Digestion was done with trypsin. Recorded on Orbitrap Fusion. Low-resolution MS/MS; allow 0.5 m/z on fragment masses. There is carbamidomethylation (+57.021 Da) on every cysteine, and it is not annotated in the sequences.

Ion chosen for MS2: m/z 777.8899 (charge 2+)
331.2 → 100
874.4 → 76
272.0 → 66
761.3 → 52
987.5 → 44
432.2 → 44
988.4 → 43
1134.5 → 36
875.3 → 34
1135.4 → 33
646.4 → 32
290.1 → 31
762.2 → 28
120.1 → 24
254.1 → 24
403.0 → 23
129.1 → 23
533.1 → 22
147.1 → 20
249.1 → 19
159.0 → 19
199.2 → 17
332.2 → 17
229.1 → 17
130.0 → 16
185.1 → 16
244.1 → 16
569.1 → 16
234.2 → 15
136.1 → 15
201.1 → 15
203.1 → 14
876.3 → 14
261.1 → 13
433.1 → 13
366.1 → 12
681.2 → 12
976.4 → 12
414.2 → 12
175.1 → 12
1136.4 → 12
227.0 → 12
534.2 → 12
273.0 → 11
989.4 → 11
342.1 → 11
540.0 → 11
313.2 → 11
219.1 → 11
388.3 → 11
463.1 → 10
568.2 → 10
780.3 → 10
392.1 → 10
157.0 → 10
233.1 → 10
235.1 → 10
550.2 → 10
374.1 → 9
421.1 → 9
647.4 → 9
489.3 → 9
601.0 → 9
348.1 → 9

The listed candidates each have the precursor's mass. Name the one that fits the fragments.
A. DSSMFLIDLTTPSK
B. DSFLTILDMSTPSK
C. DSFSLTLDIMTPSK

A.

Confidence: secure
Assignments:
331.2,y3
874.4,y8
272.0,b3-18
761.3,y7
987.5,y9
432.2,y4
1134.5,y10
875.3,y8 13C
1135.4,y10 13C
646.4,y6
290.1,b3
762.2,y7 13C
120.1,F immonium
403.0,b4-18
129.1,y1-18
533.1,y5
147.1,y1
234.2,y2
203.1,b2
433.1,y4 13C
681.2,b6
414.2,y4-18
175.1,a2
313.2,y3-18
568.2,b5
550.2,b5-18
421.1,b4
647.4,y6 13C